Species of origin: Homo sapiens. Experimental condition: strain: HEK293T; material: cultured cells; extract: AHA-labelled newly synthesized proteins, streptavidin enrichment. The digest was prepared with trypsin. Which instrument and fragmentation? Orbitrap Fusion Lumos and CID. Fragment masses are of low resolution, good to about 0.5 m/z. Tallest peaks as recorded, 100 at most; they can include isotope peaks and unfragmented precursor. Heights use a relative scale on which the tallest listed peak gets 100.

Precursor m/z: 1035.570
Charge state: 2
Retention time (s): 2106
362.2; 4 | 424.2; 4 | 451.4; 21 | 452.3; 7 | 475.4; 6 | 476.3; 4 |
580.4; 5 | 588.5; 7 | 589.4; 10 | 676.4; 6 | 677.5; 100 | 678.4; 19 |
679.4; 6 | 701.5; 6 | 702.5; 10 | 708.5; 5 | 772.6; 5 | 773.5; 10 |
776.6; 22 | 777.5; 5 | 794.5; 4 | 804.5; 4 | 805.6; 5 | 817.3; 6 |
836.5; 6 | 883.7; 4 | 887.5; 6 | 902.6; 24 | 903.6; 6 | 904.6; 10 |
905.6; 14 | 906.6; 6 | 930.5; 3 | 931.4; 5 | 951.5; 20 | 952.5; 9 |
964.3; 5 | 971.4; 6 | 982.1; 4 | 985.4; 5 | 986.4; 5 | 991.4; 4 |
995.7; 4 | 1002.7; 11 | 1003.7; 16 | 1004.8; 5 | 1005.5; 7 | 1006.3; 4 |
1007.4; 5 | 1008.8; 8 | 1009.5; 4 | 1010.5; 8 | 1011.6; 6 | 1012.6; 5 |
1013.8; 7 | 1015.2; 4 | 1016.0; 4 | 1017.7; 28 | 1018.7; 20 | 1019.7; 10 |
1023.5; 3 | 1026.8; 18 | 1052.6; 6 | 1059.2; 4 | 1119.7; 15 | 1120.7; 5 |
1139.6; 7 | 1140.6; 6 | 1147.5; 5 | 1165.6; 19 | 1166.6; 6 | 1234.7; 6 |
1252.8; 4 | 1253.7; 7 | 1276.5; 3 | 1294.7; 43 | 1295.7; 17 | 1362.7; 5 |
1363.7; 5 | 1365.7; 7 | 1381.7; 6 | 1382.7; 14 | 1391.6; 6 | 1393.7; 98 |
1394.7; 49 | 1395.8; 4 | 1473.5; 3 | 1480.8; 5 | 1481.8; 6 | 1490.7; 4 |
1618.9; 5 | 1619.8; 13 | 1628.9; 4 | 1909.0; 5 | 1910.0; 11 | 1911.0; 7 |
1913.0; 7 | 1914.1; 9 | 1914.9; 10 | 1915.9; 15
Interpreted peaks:
m/z 451.4: y1 +K[+304.2071]
m/z 677.5: y3 +PE
m/z 776.6: y4 +V
m/z 905.6: y5 +E
m/z 1119.7: y7 +TI
m/z 1234.7: y8 +D
m/z 1362.7: y9 +Q
m/z 1618.9: y12 +GAQ
m/z 452.3: b1 +[+304.2071]-F
m/z 708.5: b4 +GAQ
m/z 836.5: b5 +Q
m/z 951.5: b6 +D
m/z 1052.6: b7 +T
m/z 1165.6: b8 +I
m/z 1294.7: b9 +E
m/z 1393.7: b10 +V
m/z 1619.8: b12 +PE
m/z 887.5: y5-H2O
m/z 424.2: a1
m/z 1365.7: a10
m/z 1026.8: precursor-H2O²⁺
m/z 678.4: y3 13C
m/z 777.5: y4 13C
m/z 906.6: y5 13C
m/z 952.5: b6 13C
m/z 1120.7: y7 13C
m/z 1166.6: b8 13C
m/z 1295.7: b9 13C
m/z 1363.7: y9 13C
m/z 1394.7: b10 13C
Leading candidate: [+304.2071]-FGAQQDTIEVPEK[+304.2071] (99%)
Modified residues: a TMTpro tag on the N-terminus and a TMTpro tag on K13
Elemental formula: C80[13C]14H150N18[15N]4O29
From protein: DNA replication licensing factor MCM2 (MCM2, P49736)
Position in protein: 851-863
Observed mass: 2069.125 Da
Residues whose order the peaks leave open: G2-Q4, P11-E12